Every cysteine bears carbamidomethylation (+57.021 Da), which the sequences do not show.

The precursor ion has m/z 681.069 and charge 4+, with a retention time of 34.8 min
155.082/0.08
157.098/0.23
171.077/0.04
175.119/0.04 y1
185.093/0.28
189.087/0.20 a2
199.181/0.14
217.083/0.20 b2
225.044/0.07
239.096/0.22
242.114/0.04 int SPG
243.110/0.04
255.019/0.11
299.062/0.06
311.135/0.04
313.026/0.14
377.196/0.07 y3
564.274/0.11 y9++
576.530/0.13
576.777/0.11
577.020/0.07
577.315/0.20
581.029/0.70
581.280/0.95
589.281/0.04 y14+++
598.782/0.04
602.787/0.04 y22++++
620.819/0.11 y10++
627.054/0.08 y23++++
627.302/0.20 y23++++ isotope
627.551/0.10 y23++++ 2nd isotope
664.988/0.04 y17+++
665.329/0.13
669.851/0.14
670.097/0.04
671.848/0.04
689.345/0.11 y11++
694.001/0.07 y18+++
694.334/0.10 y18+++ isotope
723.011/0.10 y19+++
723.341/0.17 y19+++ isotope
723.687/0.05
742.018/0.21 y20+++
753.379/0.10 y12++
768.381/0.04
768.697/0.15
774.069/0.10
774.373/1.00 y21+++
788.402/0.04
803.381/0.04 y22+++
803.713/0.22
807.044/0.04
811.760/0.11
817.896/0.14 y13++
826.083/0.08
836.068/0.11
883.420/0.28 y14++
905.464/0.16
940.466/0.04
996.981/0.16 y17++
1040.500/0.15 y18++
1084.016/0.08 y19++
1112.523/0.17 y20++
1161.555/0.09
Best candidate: SEPSPGSSGGIMEQHLVQHDRDMAR
P(correct): 99%
Lower-ranked matches: -
Modified residues: none | Chemical formula: C110H177N37O40S2 | Theoretical neutral mass: 2720.2395 Da | Cleavages seen: 15 of 24 | From protein: Potassium/sodium hyperpolarization-activated cyclic nucleotide-gated channel 3 (HCN3, Q9P1Z3) | Location: 559-583 | Residues whose order the peaks leave open: S1-E2, G9-I11, V17-D22, M23-A24

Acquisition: Sampled organism(s): Homo sapiens. Cleavage enzyme: trypsin. Peptides were fragmented with HCD.